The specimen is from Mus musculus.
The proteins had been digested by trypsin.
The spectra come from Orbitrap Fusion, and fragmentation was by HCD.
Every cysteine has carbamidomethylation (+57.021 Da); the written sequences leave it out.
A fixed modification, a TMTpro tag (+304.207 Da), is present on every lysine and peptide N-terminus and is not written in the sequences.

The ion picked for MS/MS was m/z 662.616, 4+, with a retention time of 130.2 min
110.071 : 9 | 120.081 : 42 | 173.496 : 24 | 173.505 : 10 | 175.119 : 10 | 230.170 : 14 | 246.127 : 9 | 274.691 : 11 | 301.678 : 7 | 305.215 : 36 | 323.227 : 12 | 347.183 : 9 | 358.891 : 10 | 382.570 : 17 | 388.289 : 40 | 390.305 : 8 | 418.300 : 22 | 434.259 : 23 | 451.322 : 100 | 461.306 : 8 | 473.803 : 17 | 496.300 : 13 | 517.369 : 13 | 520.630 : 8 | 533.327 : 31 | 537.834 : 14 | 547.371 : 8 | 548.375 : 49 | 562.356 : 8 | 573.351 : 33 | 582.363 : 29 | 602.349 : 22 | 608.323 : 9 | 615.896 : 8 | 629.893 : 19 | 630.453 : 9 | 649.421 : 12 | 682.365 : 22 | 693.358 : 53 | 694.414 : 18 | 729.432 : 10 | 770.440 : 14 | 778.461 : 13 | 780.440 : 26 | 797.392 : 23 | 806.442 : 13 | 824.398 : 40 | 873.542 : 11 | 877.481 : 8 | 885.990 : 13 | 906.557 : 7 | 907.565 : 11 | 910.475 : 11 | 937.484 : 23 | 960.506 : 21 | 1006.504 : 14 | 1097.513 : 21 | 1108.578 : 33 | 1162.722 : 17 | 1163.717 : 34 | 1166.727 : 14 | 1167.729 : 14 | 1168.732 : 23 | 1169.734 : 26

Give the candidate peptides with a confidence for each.
EVCLATEKPTIN[Deamidated]GEAIHR - confident

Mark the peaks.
{"b3": 693.358, "cleaved tag": 305.215, "y10": 1108.578, "b2": 533.327, "y7": 797.392, "b1": 434.259, "y6": 682.365, "b8 2+": 770.440, "y4": 496.300, "b4": 806.442, "y13 2+": 885.990, "y8": 910.475, "y1": 175.119, "imm. H": 110.071, "y5-NH3": 608.323, "b5": 877.481}

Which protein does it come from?
DNA mismatch repair protein Msh6 (Msh6, P54276), residues 1333 to 1350.

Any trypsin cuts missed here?
None were missed.

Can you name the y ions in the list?
y1, y4, y6, y7, y8, y10 and y13.